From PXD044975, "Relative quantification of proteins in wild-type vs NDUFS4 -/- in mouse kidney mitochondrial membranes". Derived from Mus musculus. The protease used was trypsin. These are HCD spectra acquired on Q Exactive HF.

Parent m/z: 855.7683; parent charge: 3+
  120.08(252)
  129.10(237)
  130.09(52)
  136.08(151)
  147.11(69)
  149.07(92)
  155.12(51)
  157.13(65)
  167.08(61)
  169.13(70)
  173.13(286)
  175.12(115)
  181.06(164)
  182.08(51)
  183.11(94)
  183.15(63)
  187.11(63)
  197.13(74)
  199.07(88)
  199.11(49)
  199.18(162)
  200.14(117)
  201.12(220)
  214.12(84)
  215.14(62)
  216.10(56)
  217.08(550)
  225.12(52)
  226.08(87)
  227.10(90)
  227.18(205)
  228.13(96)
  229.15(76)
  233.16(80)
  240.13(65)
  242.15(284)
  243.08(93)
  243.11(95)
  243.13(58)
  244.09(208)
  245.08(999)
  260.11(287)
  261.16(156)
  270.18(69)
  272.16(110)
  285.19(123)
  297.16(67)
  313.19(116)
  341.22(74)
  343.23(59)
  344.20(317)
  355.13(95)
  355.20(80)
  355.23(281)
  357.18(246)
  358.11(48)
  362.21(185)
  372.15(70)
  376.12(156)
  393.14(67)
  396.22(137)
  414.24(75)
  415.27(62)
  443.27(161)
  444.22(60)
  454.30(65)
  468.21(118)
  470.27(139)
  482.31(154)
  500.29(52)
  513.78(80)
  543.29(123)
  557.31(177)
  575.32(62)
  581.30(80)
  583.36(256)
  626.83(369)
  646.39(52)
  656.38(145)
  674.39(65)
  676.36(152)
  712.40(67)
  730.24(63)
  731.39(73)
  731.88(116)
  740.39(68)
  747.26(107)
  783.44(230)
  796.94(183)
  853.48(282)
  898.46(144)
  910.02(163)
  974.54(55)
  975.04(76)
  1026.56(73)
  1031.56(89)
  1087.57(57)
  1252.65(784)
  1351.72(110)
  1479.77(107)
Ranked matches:
- DEMQNEILIQVPEKDAETPLPR (prob. 0.99)
Theoretical neutral mass: 2564.2792 Da; Explained intensity: 61%; Backbone bonds with an ion: 17 of 21; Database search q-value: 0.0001; Protein match: V-type proton ATPase 116 kDa subunit a 4 (Atp6v0a4, Q920R6); Position in protein: 70-91; Observed mass: 2564.283 Da; Peptide ends: one end was not made by the enzyme
Peak annotations: b2 at 245.08 | y11 at 1252.65 | a2 at 217.08 | y11^2 at 626.83 | internal MQ at 260.11 | internal IQ at 242.15 | y15^2 at 853.48 | internal LIQ at 355.23 | y5 at 583.36 | internal NEI at 357.18 | y7 at 783.44 | internal NE at 244.09 | internal IL at 227.18 | y14^2 at 796.94 | y16^2 at 910.02 | internal IL-28 at 199.18 | b3 at 376.12 | y4 at 482.31 | y12^2 at 676.36 | y8 at 898.46 | internal QV-28 at 200.14 | y13-17^2 at 731.88 | y1 at 175.12 | y12 at 1351.72 | b6 at 747.26 | y13 at 1479.77 | internal QV at 228.13 | internal QN at 243.11 | internal PE at 227.10 | y18^2 at 1031.56 | internal NE-18 at 226.08 | y9^2 at 513.78 | internal PEK at 355.20 | y17^2+i at 975.04 | internal IQV at 341.22 | internal VP at 197.13 | y9 at 1026.56 | y13-18^2 at 731.39 | internal QNE at 372.15 | internal VP-28 at 169.13 | y13^2 at 740.39 | y6 at 712.40 | internal LIQV at 454.30 | b6-17 at 730.24 | internal EI-28 at 215.14 | internal EI at 243.13 | internal NE-28 at 216.10 | y17^2 at 974.54 | internal EI-18 at 225.12 | internal TP at 199.11 | b3-18 at 358.11